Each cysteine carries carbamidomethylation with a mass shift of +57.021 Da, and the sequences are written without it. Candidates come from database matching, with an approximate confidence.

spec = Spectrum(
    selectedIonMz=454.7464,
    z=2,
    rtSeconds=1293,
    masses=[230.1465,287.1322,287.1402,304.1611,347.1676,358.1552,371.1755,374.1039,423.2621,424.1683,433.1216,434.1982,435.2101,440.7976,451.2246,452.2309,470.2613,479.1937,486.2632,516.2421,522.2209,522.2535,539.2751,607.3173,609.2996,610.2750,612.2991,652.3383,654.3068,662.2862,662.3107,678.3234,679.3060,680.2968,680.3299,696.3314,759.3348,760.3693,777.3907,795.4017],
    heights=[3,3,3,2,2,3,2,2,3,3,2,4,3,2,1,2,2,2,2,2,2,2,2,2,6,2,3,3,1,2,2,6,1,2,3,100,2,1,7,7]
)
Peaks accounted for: 696.3314 -> y(6), 777.3907 -> y(7)-H2O, 795.4017 -> y(7), 678.3234 -> y(6)-H2O, 609.2996 -> y(5), 434.1982 -> y(3)-NH3, 287.1322 -> y(2)-NH3, 304.1611 -> y(2), 451.2246 -> y(3), 679.3060 -> y(6)-NH3
Suggested sequence: IVSGTFER, 0.99
Chemical formula: C40H65N11O13
Monoisotopic mass: 907.4763 Da
Precursor error: +2.1 ppm
Matched intensity: 68%
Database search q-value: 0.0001
From protein: Peptide chain release factor 3 (prfC, A0A1M6S857)
Residues: 318-325

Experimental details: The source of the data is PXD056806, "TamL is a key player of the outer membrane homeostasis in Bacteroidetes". The sample material stems from Flavobacterium johnsoniae. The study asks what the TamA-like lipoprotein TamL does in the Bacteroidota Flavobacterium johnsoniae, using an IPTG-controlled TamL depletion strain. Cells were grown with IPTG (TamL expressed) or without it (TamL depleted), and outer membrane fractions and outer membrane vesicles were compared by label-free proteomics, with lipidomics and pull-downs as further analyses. Sample conditions: medium: CYE medium. Protein cleavage by trypsin. Instrument | timsTOF Pro.